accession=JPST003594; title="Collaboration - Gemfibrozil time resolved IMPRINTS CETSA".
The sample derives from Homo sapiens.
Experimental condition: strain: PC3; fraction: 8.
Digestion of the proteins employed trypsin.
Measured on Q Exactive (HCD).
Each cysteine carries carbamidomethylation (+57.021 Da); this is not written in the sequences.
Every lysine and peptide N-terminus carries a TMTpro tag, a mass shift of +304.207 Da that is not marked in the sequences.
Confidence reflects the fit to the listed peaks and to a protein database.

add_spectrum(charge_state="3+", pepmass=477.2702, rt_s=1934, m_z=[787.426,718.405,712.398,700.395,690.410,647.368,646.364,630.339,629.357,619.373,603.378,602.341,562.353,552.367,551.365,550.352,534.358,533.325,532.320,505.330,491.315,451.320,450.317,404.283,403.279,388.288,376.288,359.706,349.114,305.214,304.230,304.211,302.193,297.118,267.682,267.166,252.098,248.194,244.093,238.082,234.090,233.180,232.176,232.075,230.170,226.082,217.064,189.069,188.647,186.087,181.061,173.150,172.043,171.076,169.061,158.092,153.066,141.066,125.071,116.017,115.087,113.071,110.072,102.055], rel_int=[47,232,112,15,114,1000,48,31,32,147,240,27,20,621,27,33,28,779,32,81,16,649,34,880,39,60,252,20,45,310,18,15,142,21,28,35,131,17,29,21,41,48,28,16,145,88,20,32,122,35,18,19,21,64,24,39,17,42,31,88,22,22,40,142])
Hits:
* VENACTK (very high)
Chemical formula: C48[13C]14H106N12[15N]4O19S | Monoisotopic mass: 1428.7892 Da | Matched intensity: 75% | Cleavages seen: 6 of 6 | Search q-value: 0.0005 | From protein: Vinculin (VCL, P18206) | Species: Homo sapiens | Measured neutral mass: 1428.789 Da | Order not shown by the fragments: none
Labelled peaks:
ion	m/z
y1	451.320
y2	552.367
y3	712.398
b1	404.283
b2	533.325
b3	647.368
b4	718.405
y2-H2O	534.358
y2-H2O^2	267.682
b3-H2O	629.357
b3-NH3	630.339
b4-H2O	700.395
a1	376.288
a2	505.330
a3	619.373
a4	690.410
internal NA-CO	158.092
internal NA	186.087
internal EN-H2O	226.082
internal AC	232.075
internal EN	244.093
imm. E	102.055
cleaved tag	305.214